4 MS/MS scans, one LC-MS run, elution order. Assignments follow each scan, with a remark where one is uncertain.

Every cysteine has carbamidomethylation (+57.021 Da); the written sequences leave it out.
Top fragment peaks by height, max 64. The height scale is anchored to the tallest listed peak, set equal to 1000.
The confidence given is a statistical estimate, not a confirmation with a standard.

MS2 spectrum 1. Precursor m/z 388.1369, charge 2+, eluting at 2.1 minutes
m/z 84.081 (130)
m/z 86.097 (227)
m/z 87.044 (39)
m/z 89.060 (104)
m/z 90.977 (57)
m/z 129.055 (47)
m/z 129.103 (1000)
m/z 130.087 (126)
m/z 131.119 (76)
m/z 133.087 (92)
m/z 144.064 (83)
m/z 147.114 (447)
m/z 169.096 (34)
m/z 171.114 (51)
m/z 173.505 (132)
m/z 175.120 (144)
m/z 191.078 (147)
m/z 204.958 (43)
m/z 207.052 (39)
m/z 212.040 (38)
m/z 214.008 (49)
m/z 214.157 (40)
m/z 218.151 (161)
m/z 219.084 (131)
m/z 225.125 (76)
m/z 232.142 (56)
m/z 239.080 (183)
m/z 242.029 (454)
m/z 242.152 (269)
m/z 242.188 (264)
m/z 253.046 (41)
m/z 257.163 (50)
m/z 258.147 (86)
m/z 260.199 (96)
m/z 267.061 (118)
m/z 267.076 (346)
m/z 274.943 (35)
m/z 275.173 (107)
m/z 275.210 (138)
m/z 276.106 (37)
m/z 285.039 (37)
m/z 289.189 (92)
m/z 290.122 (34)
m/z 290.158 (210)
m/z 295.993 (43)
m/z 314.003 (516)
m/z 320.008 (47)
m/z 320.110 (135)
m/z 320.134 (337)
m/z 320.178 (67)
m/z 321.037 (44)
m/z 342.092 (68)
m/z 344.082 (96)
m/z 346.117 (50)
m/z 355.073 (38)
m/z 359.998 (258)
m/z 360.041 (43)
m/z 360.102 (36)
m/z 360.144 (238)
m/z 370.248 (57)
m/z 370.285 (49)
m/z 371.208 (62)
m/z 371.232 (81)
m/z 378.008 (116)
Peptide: none found

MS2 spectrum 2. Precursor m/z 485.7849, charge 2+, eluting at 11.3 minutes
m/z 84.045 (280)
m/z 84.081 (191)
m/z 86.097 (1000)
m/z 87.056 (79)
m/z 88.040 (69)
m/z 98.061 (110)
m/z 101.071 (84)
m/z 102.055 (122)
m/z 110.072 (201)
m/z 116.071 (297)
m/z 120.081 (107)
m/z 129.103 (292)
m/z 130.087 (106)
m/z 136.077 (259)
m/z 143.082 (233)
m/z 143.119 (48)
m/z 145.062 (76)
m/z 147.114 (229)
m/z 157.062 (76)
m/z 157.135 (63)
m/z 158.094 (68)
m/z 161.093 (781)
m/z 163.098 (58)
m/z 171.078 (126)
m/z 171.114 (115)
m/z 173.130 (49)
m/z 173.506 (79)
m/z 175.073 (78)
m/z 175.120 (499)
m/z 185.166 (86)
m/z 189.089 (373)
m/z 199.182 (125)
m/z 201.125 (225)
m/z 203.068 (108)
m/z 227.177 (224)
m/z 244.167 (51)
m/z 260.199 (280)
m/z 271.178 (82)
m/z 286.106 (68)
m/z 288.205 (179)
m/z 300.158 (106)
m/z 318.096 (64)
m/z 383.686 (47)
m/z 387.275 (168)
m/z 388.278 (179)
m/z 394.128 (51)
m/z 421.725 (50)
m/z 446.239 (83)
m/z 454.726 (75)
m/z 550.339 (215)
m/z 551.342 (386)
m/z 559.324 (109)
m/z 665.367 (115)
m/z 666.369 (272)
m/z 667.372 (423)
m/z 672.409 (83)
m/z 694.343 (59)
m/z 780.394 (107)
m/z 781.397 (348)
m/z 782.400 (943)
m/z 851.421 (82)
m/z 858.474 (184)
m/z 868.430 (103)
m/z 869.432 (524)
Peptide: unassigned

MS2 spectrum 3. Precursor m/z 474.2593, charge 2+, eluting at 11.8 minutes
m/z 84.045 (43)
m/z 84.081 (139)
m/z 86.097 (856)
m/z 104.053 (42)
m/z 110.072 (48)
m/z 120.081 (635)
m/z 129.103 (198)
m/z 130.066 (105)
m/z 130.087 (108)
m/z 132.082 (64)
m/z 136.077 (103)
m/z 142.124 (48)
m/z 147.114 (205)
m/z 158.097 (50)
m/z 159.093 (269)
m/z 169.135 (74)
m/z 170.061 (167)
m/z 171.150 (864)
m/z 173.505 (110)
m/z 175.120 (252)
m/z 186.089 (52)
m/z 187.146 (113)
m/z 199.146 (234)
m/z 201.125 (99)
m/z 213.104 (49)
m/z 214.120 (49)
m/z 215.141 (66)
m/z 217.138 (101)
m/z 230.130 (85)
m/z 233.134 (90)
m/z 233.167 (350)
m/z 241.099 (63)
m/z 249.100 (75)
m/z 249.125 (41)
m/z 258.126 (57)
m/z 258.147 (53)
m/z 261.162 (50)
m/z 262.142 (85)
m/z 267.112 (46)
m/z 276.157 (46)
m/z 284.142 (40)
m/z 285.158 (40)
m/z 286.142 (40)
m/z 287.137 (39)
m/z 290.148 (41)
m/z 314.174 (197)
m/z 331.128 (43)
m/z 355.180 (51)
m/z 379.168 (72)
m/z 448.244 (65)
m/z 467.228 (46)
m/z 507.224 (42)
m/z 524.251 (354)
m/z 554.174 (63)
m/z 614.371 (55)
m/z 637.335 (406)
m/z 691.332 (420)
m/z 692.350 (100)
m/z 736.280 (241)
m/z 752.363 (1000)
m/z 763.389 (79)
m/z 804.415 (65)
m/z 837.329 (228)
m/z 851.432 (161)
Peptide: no peptide assigned

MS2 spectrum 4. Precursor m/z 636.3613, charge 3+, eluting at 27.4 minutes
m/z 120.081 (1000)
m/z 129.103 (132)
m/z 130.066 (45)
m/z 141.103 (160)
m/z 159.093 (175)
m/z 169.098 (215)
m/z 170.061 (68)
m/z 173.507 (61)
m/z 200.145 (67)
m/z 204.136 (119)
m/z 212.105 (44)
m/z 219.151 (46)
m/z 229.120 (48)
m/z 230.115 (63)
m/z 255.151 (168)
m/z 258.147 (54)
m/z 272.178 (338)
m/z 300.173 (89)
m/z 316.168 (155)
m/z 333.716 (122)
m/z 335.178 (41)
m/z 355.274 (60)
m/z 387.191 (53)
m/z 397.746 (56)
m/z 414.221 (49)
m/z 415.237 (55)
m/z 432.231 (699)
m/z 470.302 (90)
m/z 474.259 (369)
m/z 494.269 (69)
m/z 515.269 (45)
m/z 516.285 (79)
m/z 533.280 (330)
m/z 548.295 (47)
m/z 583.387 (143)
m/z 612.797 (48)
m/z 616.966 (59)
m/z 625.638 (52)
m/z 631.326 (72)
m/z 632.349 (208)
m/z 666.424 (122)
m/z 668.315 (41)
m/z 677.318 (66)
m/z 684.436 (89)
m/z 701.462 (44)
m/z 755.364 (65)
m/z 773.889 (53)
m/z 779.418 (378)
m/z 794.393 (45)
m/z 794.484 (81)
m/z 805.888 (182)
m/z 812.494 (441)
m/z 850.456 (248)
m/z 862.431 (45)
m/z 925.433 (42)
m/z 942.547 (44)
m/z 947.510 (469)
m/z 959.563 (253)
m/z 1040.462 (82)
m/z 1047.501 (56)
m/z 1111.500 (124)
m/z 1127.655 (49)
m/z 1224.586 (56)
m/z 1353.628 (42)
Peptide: unknown

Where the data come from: Organism(s): Saccharomyces cerevisiae. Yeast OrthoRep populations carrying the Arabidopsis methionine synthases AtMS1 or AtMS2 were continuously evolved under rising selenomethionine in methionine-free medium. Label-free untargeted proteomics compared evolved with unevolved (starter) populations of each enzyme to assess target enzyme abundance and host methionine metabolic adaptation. Digestion protease: trypsin. Fragmentation: HCD.